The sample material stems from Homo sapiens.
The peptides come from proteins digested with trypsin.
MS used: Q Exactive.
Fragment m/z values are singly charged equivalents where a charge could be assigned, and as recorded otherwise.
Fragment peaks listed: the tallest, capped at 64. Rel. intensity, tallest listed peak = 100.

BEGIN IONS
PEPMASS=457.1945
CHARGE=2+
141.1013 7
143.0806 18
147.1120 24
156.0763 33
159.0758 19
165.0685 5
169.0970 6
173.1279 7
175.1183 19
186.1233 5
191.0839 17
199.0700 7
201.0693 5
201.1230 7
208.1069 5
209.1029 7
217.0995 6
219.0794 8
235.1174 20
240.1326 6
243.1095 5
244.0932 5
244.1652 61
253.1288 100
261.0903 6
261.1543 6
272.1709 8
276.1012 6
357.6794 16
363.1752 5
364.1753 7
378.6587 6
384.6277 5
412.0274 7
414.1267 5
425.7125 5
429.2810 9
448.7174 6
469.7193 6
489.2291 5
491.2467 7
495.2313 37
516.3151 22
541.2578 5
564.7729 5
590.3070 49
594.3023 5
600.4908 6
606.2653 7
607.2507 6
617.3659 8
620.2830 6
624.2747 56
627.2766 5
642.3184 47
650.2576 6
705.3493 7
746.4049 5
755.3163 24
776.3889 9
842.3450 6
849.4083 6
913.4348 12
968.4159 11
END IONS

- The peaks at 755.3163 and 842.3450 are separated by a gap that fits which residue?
  The residue matching the gap of 87.0287 is serine (S), residue mass 87.0320.

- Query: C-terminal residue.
  H, histidine.

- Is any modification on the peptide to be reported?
  No.

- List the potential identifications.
  ASMENQPH - secure, 99%

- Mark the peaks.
  m/z 156.0763: y1
m/z 159.0758: b2
m/z 235.1174: y2-H2O
m/z 253.1288: y2
m/z 363.1752: y3-H2O
m/z 495.2313: y4
m/z 606.2653: y5-H2O
m/z 607.2507: y5-NH3
m/z 624.2747: y5
m/z 755.3163: y6
m/z 842.3450: y7

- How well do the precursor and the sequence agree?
  Computed m/z 457.1953, giving -1.7 ppm error.

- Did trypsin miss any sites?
  No missed cleavages.

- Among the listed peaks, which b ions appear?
  b2.